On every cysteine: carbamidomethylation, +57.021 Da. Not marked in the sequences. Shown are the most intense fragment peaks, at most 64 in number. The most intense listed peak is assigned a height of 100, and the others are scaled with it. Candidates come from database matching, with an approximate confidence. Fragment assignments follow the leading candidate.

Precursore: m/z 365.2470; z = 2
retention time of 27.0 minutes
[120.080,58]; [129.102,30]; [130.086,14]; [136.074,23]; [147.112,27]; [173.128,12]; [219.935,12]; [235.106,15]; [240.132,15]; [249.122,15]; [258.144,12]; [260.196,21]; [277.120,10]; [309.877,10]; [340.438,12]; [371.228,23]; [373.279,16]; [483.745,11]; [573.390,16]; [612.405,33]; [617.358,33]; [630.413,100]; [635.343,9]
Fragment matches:
* 147.112 = y(1)
* 260.196 = y(2)
* 373.279 = y(3)
* 573.390 = y(5)
* 630.413 = y(6)
* 258.144 = b(3)
* 130.086 = y(1)-NH3
* 612.405 = y(6)-H2O
* 240.132 = b(3)-H2O
* 129.102 = a(2)
* 371.228 = int GTVL
Interpretation: VGTVLLK - very high, 99%
PTMs: none; Molecular formula: C34H64N8O9; Calculated mass: 728.4796 Da; Intensity explained: 58%; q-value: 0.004; Residues the ladder does not order: none

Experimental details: Species of origin: Caenorhabditis elegans. Recorded for this sample: material: embryos; treatment: heat stress (26 °C); extract: GFP-Trap immunoprecipitation. Proteolysis: trypsin. Instrument: Orbitrap Exploris 480, HCD.